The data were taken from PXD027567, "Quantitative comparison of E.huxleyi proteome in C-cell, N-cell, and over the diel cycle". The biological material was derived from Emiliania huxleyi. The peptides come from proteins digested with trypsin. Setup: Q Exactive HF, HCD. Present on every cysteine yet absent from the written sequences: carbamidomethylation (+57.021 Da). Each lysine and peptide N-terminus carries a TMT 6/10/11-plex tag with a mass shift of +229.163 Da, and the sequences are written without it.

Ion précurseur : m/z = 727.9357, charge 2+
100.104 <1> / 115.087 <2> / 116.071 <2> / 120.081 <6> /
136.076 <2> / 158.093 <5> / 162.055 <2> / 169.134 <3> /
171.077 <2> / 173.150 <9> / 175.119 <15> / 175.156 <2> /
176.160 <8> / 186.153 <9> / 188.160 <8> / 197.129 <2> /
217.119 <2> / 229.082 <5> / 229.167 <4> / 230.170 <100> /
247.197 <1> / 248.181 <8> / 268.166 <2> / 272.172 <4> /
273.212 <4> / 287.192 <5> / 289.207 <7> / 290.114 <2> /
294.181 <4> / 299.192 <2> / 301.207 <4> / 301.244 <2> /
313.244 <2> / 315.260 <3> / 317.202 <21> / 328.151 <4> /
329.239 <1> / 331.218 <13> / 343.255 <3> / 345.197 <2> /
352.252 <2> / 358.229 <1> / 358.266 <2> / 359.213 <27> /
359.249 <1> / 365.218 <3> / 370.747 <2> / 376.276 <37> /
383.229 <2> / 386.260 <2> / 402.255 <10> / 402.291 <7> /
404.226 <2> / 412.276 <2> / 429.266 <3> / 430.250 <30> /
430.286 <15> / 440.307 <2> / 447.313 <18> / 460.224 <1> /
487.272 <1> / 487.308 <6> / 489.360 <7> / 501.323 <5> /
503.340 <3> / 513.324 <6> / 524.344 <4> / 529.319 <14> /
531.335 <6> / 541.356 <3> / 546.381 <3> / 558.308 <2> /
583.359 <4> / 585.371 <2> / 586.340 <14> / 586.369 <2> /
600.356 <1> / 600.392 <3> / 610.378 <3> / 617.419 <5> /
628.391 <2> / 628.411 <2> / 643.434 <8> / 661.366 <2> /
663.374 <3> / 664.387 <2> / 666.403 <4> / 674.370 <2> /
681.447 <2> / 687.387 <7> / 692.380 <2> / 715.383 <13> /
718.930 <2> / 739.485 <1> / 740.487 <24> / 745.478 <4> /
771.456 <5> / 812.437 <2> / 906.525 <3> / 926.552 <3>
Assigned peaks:
mz,ion
376.276,y1
447.313,y2
546.381,y3
643.434,y4
740.487,y5
370.747,y5++
926.552,y7
359.213,b1
430.250,b2
529.319,b3
586.340,b4
715.383,b5
812.437,b6
358.266,y1-H2O
359.249,y1-NH3
430.286,y2-NH3
331.218,a1
402.255,a2
501.323,a3
687.387,a5
718.930,p-H2O++
268.166,internal-PVA
294.181,internal-PPV
365.218,internal-PPVA
230.170,tag ion
Suggested sequence: EAVGEPPVAK
Reliability: near certain
Alternative assignments: none in contention
Modified residues: only the fixed ones
Theoretical neutral mass: 1453.8546 Da
Bonds covered: 9 of 9
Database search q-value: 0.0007
Protein: Flagellar associated protein (EMIHUDRAFT_448819, R1FUW8)
Residues: 79-88
Protein's organism: Emiliania huxleyi
Residues the ladder does not order: none